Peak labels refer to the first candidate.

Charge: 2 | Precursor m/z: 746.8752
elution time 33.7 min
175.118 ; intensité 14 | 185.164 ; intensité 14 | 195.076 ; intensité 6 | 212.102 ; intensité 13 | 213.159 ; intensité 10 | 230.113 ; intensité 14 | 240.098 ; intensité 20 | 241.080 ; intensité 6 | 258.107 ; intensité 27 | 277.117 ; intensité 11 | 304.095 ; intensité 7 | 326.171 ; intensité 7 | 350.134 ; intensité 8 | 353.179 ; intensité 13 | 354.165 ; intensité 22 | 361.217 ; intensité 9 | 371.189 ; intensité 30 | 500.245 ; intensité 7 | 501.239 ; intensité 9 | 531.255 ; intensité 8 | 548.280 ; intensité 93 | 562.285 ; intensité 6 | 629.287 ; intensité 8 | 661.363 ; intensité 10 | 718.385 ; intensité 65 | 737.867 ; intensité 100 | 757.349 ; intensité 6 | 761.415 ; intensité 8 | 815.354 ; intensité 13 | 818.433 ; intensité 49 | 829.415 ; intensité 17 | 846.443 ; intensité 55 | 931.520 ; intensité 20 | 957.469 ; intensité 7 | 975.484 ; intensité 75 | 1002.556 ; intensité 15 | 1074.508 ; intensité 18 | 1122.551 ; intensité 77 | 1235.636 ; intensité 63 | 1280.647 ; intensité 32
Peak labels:
y1: 175.118
y4: 548.280
y5: 661.363
y6: 718.385
y7: 846.443
y8: 975.484
y9: 1122.551
y10: 1235.636
b2: 258.107
b3: 371.189
y4-17: 531.255
y7-17: 829.415
y8-18: 957.469
b2-18: 240.098
b2-17: 241.080
b3-18: 353.179
b3-17: 354.165
b4-18: 500.245
b5-18: 629.287
b6-18: 757.349
b7-17: 815.354
a2: 230.113
parent-18^2: 737.867
int. FE: 277.117
Top hit: QELFEQGLPFER - 0.99
Molecular formula: C68H101N17O21 | Error: +0.0 ppm | Share of listed intensity explained: 77% | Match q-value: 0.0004

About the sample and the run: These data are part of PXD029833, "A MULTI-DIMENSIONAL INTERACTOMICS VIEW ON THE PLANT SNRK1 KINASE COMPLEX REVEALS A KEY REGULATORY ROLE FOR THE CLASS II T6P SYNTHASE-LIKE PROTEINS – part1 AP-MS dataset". Sample organism: Arabidopsis thaliana. Proteolysis was carried out with trypsin.